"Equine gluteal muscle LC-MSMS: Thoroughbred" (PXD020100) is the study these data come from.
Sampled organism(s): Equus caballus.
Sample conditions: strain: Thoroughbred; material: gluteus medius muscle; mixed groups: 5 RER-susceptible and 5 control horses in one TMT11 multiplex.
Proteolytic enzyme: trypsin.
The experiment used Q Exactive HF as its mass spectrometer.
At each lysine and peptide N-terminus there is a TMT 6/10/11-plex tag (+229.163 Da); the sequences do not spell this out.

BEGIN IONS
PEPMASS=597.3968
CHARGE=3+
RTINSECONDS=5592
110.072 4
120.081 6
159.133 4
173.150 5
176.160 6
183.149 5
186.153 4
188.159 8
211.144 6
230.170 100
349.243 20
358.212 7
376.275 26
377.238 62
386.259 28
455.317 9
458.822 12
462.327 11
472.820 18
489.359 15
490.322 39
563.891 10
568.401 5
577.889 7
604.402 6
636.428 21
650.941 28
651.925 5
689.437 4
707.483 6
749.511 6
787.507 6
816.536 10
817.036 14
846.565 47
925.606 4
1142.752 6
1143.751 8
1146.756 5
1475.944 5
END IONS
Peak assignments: 120.081 = imm F | 183.149 = int. LP-CO | 211.144 = int. LP | 230.170 = tag ion | 349.243 = a1 | 358.212 = int. PLF | 376.275 = y1 | 377.238 = b1 | 455.317 = int. PK | 462.327 = a2 | 472.820 = b4^2 | 489.359 = y2 | 490.322 = b2 | 568.401 = int. LPK | 577.889 = b6^2 | 636.428 = y3 | 650.941 = y7^2 | 707.483 = y8^2 | 749.511 = y4 | 846.565 = y5 | 925.606 = int. PKPLFL
Possible peptides:
* FLPKPLFLK 0.99
Modifications: only the fixed ones
Calculated monoisotopic mass: 1789.1838 Da
Mass error: -8.5 ppm
Backbone bonds with an ion: 7 of 8
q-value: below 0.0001
Observed mass: 1789.169 Da